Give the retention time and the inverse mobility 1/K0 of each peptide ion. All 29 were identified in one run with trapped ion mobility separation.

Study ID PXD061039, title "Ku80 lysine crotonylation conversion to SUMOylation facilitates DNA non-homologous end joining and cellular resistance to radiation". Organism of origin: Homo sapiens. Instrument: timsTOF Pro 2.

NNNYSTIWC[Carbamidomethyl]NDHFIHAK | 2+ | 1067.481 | 31.7 min | 1.179
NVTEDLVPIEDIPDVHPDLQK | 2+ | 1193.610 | 64.6 min | 1.287
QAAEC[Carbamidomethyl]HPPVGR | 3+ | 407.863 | 2.6 min | 0.762
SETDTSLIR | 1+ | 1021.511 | 12.3 min | 1.108
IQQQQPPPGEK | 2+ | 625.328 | 3.1 min | 0.912
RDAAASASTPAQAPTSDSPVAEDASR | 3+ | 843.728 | 15.0 min | 0.974
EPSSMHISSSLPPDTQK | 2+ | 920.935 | 20.7 min | 1.126
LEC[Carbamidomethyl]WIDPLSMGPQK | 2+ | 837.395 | 63.2 min | 1.080
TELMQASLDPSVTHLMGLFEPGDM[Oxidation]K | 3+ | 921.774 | 79.8 min | 1.016
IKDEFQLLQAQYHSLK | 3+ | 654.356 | 40.7 min | 0.938
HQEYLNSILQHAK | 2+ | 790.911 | 23.9 min | 1.110
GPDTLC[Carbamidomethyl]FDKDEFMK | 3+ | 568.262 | 40.3 min | 0.815
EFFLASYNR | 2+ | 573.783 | 40.3 min | 0.903
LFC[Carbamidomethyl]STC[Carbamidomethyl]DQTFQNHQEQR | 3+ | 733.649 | 15.3 min | 0.915
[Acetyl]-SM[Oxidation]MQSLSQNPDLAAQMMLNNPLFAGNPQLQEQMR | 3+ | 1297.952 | 77.5 min | 1.164
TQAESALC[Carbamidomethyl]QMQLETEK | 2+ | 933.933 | 34.4 min | 1.115
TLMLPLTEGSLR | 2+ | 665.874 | 57.4 min | 0.969
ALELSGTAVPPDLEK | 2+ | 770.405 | 44.6 min | 1.051
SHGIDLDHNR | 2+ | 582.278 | 0.1 min | 0.895
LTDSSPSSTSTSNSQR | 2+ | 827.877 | 4.8 min | 1.034
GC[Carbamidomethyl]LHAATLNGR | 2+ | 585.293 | 6.2 min | 0.906
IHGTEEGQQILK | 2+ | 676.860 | 9.2 min | 0.995
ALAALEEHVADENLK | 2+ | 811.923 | 31.1 min | 1.120
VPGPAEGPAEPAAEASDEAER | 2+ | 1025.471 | 21.1 min | 1.164
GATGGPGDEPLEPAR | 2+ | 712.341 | 13.4 min | 0.970
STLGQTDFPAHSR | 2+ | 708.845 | 11.3 min | 1.024
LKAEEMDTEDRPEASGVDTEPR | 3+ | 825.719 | 15.6 min | 0.961
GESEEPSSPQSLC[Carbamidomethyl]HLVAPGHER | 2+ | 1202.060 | 24.1 min | 1.239
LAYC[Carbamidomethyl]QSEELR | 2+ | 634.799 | 15.4 min | 0.942